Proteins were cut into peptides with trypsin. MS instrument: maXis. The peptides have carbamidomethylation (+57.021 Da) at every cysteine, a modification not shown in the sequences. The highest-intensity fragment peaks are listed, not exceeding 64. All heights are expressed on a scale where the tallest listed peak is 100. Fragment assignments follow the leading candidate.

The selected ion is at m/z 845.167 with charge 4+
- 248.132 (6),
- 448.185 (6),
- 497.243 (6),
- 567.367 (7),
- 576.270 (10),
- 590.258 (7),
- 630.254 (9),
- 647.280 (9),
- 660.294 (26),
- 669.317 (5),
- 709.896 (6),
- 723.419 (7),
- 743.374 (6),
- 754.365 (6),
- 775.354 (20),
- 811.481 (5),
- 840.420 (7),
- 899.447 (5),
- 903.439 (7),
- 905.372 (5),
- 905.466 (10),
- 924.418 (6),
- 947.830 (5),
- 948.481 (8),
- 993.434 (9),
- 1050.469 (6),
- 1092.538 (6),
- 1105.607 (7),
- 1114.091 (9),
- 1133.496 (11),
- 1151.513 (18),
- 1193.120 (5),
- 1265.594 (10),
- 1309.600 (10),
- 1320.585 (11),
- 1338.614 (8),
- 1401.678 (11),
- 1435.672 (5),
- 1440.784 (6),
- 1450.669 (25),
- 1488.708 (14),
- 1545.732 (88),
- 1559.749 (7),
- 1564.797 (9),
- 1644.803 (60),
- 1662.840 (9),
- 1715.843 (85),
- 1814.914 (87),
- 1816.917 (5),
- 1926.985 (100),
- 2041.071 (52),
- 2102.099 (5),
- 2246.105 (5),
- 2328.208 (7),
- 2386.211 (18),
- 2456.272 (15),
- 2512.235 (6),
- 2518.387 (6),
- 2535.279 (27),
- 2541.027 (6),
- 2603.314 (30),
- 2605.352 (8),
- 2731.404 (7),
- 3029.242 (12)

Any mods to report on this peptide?
Modifications to report: none.

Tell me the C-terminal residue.
Arginine, symbol R.

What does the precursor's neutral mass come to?
3376.639 Da. Working: subtract the proton mass 1.00728 from the m/z, then multiply by 4.

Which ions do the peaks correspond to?
754.365 (y6); 1401.678 (y11); 1488.708 (y12 +S); 1545.732 (y13 +G); 1644.803 (y14 +V); 1715.843 (y15 +A); 1814.914 (y16 +V); 2041.071 (y18 +LL); 1114.091 (y19 2+ +W); 2328.208 (y20 +T); 1193.120 (y21 2+ +G); 2456.272 (y22 +A); 2603.314 (y23 +F); 2731.404 (y24 +Q); 448.185 (b4); 647.280 (b6 +AQ); 993.434 (b9 +QFA); 1050.469 (b10 +G); 1151.513 (b11 +T); 1450.669 (b13 +WL); 1662.840 (b15 +LV); 899.447 (y16-NH3 2+); 630.254 (b6-NH3); 905.372 (b8-NH3); 1133.496 (b11-H2O); 1320.585 (b12-NH3)

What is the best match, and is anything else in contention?
ANFDAQQFAGTWLLVAVGSACRFLQEQGHR
P(correct): 0.99